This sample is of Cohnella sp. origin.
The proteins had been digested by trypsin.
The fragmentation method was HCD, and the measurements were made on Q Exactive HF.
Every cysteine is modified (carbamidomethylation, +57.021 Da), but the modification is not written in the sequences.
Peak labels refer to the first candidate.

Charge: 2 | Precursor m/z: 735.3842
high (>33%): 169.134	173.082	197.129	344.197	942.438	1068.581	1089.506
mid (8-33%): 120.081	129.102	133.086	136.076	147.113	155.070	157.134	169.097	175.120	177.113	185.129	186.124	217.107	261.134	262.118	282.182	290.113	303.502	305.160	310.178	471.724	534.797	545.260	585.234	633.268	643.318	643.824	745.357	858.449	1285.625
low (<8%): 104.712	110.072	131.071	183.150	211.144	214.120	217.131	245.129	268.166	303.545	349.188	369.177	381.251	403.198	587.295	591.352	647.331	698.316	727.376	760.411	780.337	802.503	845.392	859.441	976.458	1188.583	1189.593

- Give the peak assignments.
  y(1) (147.113) | y(2) (310.178) | y(4) (585.234) | y(5) (698.316) | y(6) (845.392) | y(7) (942.438) | y(7)^2 (471.724) | y(8) (1089.506) | y(8)^2 (545.260) | y(9) (1188.583) | y(10) (1285.625) | y(10)^2 (643.318) | b(2) (185.129) | b(3) (282.182) | b(4) (381.251) | y(1)-H2O (129.102) | a(2) (157.134) | internal APV (268.166) | internal PVF (344.197) | internal PFLCD (633.268) | F immonium (120.081) | Y immonium (136.076) | y(10)^2 iso1 (643.824) | y(9) iso1 (1189.593)

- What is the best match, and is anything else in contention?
  LAPVFPFLCDYK (near certain)

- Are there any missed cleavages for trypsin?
  It has none.

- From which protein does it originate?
  Cephalosporin-C deacetylase (DFP98_1603, A0A3D9HR24, Cohnella phaseoli), residues 202 to 213 (shared; other genes: 1).

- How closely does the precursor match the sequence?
  The calculated value is m/z 735.3785, and the resulting error is +7.7 ppm.

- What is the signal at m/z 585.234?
  mz=585.234; ion=y(4); description=the last 4 residues (CDYK), charge 1+